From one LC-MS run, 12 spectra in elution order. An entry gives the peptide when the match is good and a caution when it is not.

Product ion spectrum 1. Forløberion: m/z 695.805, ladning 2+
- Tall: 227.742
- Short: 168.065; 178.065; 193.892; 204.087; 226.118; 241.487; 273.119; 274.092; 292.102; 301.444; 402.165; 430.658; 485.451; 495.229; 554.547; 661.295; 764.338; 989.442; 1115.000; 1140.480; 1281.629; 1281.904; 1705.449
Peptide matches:
1. SGQEPQPSGSC(cam)TR (90%)
Bond coverage: 3 of 12 | Order not shown by the fragments: S1-Q3, P5-Q6, P7-R13
Interpreted peaks: 764.338 y7, 989.442 y9, 495.229 y9^2, 273.119 b3, 402.165 b4

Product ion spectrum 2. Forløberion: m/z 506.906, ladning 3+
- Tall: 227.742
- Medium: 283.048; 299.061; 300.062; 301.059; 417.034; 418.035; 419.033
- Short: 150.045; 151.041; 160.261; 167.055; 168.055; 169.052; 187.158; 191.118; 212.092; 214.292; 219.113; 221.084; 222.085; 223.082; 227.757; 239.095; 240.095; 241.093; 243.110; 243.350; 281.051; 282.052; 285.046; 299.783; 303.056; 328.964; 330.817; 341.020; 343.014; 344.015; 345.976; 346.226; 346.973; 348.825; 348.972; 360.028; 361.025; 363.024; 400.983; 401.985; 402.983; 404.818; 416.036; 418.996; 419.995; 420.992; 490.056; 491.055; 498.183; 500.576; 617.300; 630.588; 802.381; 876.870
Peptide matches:
1. AFQGQGQGQGQEQR (60%)
Interpreted peaks: 617.300 y5, 802.381 y7, 219.113 b2, 191.118 a2

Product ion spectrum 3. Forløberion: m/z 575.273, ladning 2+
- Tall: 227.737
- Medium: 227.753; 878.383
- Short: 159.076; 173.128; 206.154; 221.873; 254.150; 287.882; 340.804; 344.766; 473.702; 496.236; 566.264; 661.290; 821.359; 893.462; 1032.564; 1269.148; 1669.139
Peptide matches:
1. ASLGSDDGAQTK (90%)
Bond coverage: 3 of 11 | Order not shown by the fragments: A1-S2, S5-K12
Interpreted peaks: 821.359 y8, 878.383 y9, 496.236 y10^2, 159.076 b2, 254.150 b3-H2O, 566.264 prec-H2O^2

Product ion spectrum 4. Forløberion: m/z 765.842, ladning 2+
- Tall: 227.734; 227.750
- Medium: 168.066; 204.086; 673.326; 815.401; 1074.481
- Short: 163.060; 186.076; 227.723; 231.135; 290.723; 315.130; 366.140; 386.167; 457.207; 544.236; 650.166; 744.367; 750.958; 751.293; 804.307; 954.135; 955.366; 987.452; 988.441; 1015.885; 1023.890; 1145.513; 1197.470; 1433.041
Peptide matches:
1. AGADAASGDAAPEASGGR (90%)
Bond coverage: 7 of 17 | Order not shown by the fragments: A1-D4, G8-D9, P12-R18
Interpreted peaks: 673.326 y7, 744.367 y8, 815.401 y9, 987.452 y11, 1074.481 y12, 1145.513 y13, 315.130 b4, 386.167 b5, 457.207 b6, 544.236 b7

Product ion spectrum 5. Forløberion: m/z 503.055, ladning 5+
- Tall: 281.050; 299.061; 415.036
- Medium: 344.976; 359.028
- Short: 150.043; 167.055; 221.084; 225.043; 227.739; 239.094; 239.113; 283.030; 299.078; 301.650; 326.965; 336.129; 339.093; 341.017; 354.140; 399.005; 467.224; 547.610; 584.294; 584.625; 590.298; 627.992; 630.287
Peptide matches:
1. THDLYIQSHISENREEIEAVK (90%)
Bond coverage: 6 of 20 | Order not shown by the fragments: T1-H2, S8-K21
Interpreted peaks: 547.610 y14^3, 590.298 y15^3, 627.992 y16^3, 239.113 b2, 354.140 b3, 467.224 b4, 630.287 b5, 336.129 b3-H2O

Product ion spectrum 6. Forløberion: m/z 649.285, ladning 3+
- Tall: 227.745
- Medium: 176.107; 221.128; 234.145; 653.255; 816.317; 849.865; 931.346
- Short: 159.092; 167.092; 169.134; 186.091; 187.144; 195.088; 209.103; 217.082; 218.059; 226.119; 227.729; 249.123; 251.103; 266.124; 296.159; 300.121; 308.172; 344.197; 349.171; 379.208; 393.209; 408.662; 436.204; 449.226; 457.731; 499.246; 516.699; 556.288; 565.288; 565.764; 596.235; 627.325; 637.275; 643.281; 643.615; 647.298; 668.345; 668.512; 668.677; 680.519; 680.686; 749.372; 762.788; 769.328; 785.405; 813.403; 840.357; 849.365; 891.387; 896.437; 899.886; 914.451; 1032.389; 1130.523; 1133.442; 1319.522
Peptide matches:
1. FTIGHAWTTDYGC(cam)SDSK (99%)
Bond coverage: 13 of 16 | Order not shown by the fragments: I3-H5, S16-K17
Interpreted peaks: 234.145 y2, 349.171 y3, 436.204 y4, 596.235 y5, 653.255 y6, 816.317 y7, 408.662 y7^2, 931.346 y8, 1032.389 y9, 516.699 y9^2, 1133.442 y10, 1319.522 y11, 849.365 y15^2, 899.886 y16^2, 249.123 b2, 556.288 b5, 627.325 b6, 813.403 b7, 914.451 b8, 457.731 b8^2, 1130.523 b10, 565.764 b10^2, 647.298 b11^2, 840.357 y15-H2O^2, 344.197 b3-H2O, 896.437 b8-H2O, 499.246 b9-H2O^2, 221.128 a2, 785.405 a7, 643.281 prec-H2O^3, 643.615 prec-NH3^3, 167.092 int GH-CO, 195.088 int GH, 209.103 int HA, 217.082 int TD, 218.059 int GC(cam), 266.124 int GHA, 308.172 int IGH, 379.208 int IGHA, 159.092 immonium W, 849.865 y15^2 13C

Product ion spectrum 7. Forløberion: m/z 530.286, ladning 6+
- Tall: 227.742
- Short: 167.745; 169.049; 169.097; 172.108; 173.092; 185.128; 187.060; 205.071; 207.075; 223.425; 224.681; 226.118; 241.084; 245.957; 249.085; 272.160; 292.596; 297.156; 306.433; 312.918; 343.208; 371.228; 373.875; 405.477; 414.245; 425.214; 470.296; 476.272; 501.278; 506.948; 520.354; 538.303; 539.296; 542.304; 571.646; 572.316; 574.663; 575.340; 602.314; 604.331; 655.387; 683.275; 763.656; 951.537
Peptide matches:
1. TAVVVPQPQAQPATAPQAAAAQEPAQIQAPAR (90%)
Bond coverage: 9 of 31 | Order not shown by the fragments: T1-A2, P6-E23, P24-Q26, P30-R32
Interpreted peaks: 343.208 y3, 172.108 y3^2, 414.245 y4, 542.304 y5, 655.387 y6, 951.537 y9, 476.272 y9^2, 173.092 b2, 272.160 b3, 371.228 b4, 470.296 b5, 297.156 int PQA, 425.214 int QPQA

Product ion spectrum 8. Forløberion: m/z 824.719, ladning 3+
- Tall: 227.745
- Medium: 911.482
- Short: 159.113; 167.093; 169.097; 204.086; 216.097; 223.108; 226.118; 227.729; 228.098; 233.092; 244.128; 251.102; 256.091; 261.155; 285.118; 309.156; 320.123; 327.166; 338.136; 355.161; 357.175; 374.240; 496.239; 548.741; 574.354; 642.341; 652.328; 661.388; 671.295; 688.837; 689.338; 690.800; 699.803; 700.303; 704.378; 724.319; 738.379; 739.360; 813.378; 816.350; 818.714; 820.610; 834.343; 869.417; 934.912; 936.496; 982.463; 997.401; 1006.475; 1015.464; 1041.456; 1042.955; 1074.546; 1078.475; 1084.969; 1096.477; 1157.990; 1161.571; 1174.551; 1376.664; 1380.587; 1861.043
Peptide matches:
1. EGSVASTSDYVSQSYSYSSILNK (90%)
Bond coverage: 10 of 22 | Order not shown by the fragments: E1-D9, S12-Q13, S16-Y17, S19-I20, N22-K23
Interpreted peaks: 261.155 y2, 374.240 y3, 574.354 y5, 661.388 y6, 911.482 y8, 1074.546 y9, 1161.571 y10, 1376.664 y12, 688.837 y12^2, 738.379 y13^2, 834.343 b9, 997.401 b10, 1096.477 b11, 244.128 y2-NH3, 256.091 b3-H2O, 355.161 b4-H2O, 1078.475 b11-H2O, 1380.587 b14-H2O, 818.714 prec-H2O^3, 320.123 int SYS-H2O, 338.136 int SYS

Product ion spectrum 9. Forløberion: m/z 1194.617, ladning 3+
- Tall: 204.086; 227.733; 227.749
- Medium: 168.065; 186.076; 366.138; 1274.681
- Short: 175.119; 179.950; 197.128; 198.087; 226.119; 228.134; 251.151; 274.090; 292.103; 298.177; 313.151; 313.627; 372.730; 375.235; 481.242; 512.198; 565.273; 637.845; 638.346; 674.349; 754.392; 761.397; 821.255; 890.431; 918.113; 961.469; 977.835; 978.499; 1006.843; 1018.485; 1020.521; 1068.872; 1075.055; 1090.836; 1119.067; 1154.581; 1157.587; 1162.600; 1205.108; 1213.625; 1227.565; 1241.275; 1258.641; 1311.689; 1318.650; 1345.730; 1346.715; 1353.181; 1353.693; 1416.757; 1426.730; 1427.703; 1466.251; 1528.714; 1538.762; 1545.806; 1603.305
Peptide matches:
1. HLEGQPVEAPVTPAPSQQGLEAAPAATGTLNFGGIR (90%)
Bond coverage: 14 of 35 | Order not shown by the fragments: H1-L2, E3-Q5, P6-V7, P10-V11, P13-A14, P15-L20, P24-G28, T29-I35
Interpreted peaks: 175.119 y1, 1274.681 y13, 637.845 y13^2, 1345.730 y14, 1416.757 y15, 1545.806 y16, 1162.600 y24^2, 1346.715 y28^2, 251.151 b2, 565.273 b5, 761.397 b7, 890.431 b8, 961.469 b9, 481.242 b9^2, 1157.587 b11, 1258.641 b12, 1426.730 b14, 1119.067 b22^2, 1154.581 b23^2, 1353.181 b28^2, 228.134 int GGI, 298.177 int PVT, 313.151 int PSQ, 638.346 y13^2 13C, 1353.693 b28^2 13C

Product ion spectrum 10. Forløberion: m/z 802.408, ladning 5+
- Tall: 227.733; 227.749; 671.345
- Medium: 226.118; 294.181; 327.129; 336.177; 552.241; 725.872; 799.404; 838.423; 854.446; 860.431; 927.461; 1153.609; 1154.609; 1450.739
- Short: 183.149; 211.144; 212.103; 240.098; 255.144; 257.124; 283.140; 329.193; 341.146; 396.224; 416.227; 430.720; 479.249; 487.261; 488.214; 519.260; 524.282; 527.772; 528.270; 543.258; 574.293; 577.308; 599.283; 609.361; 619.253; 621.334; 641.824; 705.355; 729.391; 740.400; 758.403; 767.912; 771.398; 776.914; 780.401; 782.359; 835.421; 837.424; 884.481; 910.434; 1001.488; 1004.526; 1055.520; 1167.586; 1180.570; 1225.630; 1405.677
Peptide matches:
1. KLPENFMPPVPITSPIMNPGGDPQPQGLQQQPSASGPR (90%)
Bond coverage: 18 of 37 | Order not shown by the fragments: K1-F6, P11-P15, I16-N18, P19-D22, P23-Q24, P25-Q26, G27-L28, G36-R38
Interpreted peaks: 329.193 y3, 416.227 y4, 487.261 y5, 574.293 y6, 671.345 y7, 336.177 y7^2, 799.404 y8, 927.461 y9, 1055.520 y10, 1225.630 y12, 1450.739 y14, 725.872 y14^2, 838.423 y16^2, 1001.488 y20^2, 1180.570 y23^2, 729.391 b6, 860.431 b7, 430.720 b7^2, 479.249 b8^2, 527.772 b9^2, 1153.609 b10, 577.308 b10^2, 255.144 y2-NH3, 910.434 y9-NH3, 519.260 b9-NH3^2, 183.149 int LP-CO, 211.144 int LP, 212.103 int NP, 226.118 int PQ, 257.124 int QQ, 283.140 int PQG, 294.181 int PPV, 327.129 int PGGD, 341.146 int PEN, 396.224 int PQGL, 488.214 int PENF, 524.282 int PQGLQ, 552.241 int PGGDPQ, 609.361 int PITSPI, 619.253 int PENFM, 621.334 int PQPQGL, 528.270 b9^2 13C, 1154.609 b10 13C

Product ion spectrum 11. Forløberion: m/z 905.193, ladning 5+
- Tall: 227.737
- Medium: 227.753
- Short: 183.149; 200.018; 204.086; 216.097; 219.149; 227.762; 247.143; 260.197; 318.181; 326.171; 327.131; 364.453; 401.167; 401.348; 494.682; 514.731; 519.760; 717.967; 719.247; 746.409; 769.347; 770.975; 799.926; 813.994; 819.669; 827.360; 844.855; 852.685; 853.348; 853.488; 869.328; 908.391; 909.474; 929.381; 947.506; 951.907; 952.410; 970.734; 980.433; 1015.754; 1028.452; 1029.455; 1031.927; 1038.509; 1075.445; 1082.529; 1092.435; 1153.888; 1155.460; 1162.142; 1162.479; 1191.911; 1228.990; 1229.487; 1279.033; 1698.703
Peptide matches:
1. FVAISDLYEPIDDGSESQVFC(cam)SC(cam)SYDATTHFETTC(cam)NDIK (90%)
Bond coverage: 15 of 38 | Order not shown by the fragments: F1-V2, I4-L7, P10-Q18, Y25-D26, A27-F31, E32-D37, I38-K39
Interpreted peaks: 260.197 y2, 980.433 y8, 769.347 y13^2, 908.391 y15^2, 951.907 y16^2, 1031.927 y17^2, 1075.445 y18^2, 1155.460 y19^2, 1228.990 y20^2, 819.669 y20^3, 852.685 y21^3, 1162.142 y30^3, 247.143 b2, 318.181 b3, 746.409 b7, 909.474 b8, 1038.509 b9, 219.149 a2, 326.171 int PID, 401.167 int IDDG, 952.410 y16^2 13C, 1162.479 y30^3 13C, 1229.487 y20^2 13C

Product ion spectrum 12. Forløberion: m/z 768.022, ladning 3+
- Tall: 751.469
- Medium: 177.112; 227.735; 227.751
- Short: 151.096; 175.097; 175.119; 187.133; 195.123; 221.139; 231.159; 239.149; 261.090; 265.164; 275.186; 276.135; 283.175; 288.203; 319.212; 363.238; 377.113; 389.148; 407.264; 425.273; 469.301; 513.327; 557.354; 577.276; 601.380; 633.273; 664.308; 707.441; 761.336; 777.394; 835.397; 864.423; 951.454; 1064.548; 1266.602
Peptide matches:
1. MEQMLGAFQSDLSSISC(cam)EIR (90%)
Bond coverage: 13 of 19 | Order not shown by the fragments: M1-E2, M4-L5, G6-A7, F8-Q9, S10-D11, C17-E18
Interpreted peaks: 175.119 y1, 288.203 y2, 577.276 y4, 664.308 y5, 777.394 y6, 864.423 y7, 951.454 y8, 1064.548 y9, 1266.602 y11, 835.397 y15^2, 261.090 b2, 389.148 b3, 633.273 b5, 761.336 b7

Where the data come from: enzyme=trypsin. Fragmentation by HCD.